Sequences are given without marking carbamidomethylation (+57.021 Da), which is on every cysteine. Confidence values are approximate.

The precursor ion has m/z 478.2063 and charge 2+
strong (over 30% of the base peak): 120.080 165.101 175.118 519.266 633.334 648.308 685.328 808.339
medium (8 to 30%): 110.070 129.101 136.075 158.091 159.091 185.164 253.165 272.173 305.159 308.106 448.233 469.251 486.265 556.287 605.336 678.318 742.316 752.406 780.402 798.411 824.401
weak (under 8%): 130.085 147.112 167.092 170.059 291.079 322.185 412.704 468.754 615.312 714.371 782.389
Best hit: FCEASWR
Estimated probability: 99%
Alternative assignments: nothing close
PTMs: only the fixed ones | Calculated mass: 954.4018 Da | Precursor error: -3.9 ppm | Explained intensity: 43% | Backbone bonds with an ion: 5 of 6 | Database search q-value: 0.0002 | Source protein: Ceramide synthase 4 (CERS4, Q9HA82) | Position in protein: 133-139 | Precursor neutral mass: 954.398 Da | Residues the ladder does not order: S5-W6
Ions assigned: 120.080 [immonium F] | 158.091 [y1-NH3] | 159.091 [immonium W] | 175.118 [y1] | 308.106 [b2] | 448.233 [y3] | 519.266 [y4] | 648.308 [y5] | 808.339 [y6]

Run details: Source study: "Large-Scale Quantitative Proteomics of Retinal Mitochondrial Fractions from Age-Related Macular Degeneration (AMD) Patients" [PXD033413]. The sample was taken from Homo sapiens. The sample: material: retinal pigment epithelium, organelle-enriched fraction; clinical group: early AMD (Minnesota Grading System stage 2). Protein digestion was performed with trypsin. Instrument | Orbitrap Fusion Lumos.